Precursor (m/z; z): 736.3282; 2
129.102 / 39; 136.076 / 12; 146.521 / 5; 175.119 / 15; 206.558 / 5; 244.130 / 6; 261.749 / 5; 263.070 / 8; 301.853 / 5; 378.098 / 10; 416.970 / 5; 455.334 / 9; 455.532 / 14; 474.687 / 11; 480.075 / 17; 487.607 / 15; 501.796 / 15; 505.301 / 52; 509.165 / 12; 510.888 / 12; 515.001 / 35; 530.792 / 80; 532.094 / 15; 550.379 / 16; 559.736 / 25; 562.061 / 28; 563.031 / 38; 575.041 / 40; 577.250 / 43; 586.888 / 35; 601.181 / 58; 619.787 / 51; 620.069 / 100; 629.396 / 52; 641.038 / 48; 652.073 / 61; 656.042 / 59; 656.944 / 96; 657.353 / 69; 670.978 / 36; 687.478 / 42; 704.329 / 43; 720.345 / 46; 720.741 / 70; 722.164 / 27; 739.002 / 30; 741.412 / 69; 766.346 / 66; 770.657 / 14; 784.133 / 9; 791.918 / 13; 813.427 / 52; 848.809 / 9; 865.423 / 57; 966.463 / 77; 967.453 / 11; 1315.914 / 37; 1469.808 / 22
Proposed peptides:
  M(ox)DDKTVNYGQER - good, 90%
Calculated monoisotopic mass: 1470.6409 Da; Precursor neutral mass: 1470.642 Da; Order not fixed by the main ion series: M1-D2, N7-E11
Labelled peaks: 136.076 (immonium Y), 175.119 (y(1)+), 263.070 (b(2)+), 378.098 (b(3)+), 704.329 (precursor-CH4SO++), 766.346 (y(6)+), 865.423 (y(7)+), 966.463 (y(8)+)

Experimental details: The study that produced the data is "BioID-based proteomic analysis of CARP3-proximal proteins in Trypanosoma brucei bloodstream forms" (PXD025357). The sample comes from Trypanosoma brucei. Sample conditions: material: cells; time: bloodstream form. The sample was digested using trypsin. Instrument: Q Exactive. Note that fragments of known charge are reported as if singly charged.